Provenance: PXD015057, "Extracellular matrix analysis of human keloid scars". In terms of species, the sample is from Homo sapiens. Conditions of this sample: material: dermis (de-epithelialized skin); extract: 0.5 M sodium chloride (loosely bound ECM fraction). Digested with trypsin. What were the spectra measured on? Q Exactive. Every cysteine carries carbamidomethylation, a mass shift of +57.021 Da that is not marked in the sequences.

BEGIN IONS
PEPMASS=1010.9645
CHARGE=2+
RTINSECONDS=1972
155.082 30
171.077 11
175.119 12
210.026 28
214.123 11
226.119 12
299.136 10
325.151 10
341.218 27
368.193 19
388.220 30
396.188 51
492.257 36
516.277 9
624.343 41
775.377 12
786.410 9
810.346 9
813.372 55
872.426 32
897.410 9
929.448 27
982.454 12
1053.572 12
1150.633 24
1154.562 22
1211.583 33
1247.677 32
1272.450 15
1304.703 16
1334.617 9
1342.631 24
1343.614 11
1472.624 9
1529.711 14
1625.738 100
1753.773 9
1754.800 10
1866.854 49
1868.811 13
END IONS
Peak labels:
- 175.119: y1 +R
- 492.257: y4 +P[Oxidation]GF
- 775.377: y7 +PGE
- 872.426: y8 +P
- 929.448: y9 +G
- 1154.562: y11 +PQ
- 1211.583: y12 +G
- 1342.631: y13 +M
- 1625.738: y16 +PGE
- 813.372: y16(2+)
- 1866.854: y19 +P[Oxidation]GA
- 982.454: y20(2+) +P
- 155.082: b2 +GP
- 325.151: b4 +P[Oxidation]G
- 396.188: b5 +A
- 810.346: b9
- 1343.614: b15
- 368.193: a5
- 171.077: P[Oxidation]G internal
- 226.119: PQ internal
Top candidate: GPP[Oxidation]GAPGEMGPQGPPGEP[Oxidation]GFR (confidence 75%)